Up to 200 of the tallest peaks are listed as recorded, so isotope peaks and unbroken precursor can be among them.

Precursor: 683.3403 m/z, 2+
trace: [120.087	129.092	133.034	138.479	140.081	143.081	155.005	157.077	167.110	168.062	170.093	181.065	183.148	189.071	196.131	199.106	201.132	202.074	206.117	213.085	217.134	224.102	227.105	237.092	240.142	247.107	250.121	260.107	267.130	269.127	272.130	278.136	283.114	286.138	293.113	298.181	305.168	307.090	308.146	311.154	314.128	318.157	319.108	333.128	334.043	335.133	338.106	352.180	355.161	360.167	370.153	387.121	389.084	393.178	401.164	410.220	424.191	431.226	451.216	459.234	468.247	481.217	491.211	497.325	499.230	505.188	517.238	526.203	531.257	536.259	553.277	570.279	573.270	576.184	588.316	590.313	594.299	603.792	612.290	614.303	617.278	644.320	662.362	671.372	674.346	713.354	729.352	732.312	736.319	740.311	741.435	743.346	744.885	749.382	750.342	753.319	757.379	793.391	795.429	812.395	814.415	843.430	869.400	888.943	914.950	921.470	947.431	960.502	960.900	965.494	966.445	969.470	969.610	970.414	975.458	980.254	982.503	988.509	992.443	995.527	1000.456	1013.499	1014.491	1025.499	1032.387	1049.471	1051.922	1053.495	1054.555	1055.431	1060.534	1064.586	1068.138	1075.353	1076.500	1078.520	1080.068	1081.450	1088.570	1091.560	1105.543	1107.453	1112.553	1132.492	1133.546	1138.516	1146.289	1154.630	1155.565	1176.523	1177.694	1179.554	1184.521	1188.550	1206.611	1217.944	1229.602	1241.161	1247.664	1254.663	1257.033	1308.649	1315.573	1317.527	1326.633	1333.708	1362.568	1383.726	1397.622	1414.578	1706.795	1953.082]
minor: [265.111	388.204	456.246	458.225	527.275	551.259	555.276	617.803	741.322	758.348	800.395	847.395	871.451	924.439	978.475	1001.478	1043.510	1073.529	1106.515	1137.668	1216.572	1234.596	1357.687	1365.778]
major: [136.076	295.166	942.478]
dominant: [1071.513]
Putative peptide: KMGAPESGLAEYL
ID confidence: 0.99
Alternative assignments: -
Formula: C60H96N14O20S | Calculated monoisotopic mass: 1364.6646 Da | Intensity explained: 41% | Protein: Ferritin heavy chain (FTH1, P02794) | Location: 158-170 | Species: Homo sapiens | Precursor neutral mass: 1364.666 Da | Order taken from the database: K1-M2, G3-A4, P5-E6, S7-G8
Peak identities:
136.08,imm Y
189.07,int(MG)
227.11,int(PE)
260.11,int(MGA)
293.11,int(EY)
295.17,y2
355.16,int(GAPE)
388.20,b4
536.26,b11(2+)
555.28,int(PESGLA)
590.31,y5-H2O
614.30,b6
617.80,b12(2+)
674.35,parent-H2O(2+)
741.32,b8-NH3
758.35,b8
871.45,b9
942.48,b10
978.48,y9
1053.50,b11-H2O
1071.51,b11
1106.52,y11
1216.57,b12-H2O
1234.60,b12

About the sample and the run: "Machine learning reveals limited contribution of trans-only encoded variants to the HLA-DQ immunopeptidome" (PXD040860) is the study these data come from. The material is from Homo sapiens. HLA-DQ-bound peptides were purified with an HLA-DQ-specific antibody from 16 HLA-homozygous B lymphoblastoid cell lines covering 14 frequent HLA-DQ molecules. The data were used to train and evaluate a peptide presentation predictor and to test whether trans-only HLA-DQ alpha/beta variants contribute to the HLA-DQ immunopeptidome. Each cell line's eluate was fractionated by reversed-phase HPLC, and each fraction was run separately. Sample conditions: run type: fraction series; strain: IHW09093; material: HLA-homozygous B lymphoblastoid cells; medium: RPMI with 15% fetal bovine serum and sodium pyruvate; extract: HLA-DQ-bound peptides (SPVL3 antibody affinity eluate); fraction: RP-HPLC fraction 23. The peptides were not produced by a protease digestion step. The spectra were recorded on TripleTOF 5600.